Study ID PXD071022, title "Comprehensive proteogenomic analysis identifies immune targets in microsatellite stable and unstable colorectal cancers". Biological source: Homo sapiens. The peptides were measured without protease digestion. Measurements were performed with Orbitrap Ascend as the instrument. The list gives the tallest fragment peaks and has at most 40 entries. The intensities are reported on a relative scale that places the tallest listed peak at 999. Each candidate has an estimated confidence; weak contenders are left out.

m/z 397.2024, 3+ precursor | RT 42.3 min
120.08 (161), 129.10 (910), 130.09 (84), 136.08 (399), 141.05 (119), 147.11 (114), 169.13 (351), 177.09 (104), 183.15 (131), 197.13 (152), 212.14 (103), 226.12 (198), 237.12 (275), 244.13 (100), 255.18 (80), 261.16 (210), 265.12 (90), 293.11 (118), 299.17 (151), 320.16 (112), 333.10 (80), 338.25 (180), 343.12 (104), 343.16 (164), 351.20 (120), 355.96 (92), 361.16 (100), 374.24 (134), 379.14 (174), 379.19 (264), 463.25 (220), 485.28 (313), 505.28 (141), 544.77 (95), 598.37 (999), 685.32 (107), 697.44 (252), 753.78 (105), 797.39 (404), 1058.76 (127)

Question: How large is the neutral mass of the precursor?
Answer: The expression (m/z − 1.00728) × 3 evaluates to 1188.585 Da.

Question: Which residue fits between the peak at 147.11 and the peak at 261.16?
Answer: For a gap of 114.05, the match is asparagine (N), with residue mass 114.04.

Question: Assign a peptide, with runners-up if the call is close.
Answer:
  TYKYEMINK (confidence 0.99)

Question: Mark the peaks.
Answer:
129.10 → y1-H2O
797.39 → y6
136.08 → immonium Y
237.12 → a2
463.25 → y7^2
261.16 → y2
505.28 → y4
374.24 → y3
147.11 → y1
685.32 → b5
244.13 → y2-NH3
544.77 → y8^2
265.12 → b2
130.09 → y1-NH3

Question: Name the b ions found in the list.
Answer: b2 and b5.

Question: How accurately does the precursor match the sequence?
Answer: The deviation from the calculated m/z of 397.2022 is +0.4 ppm.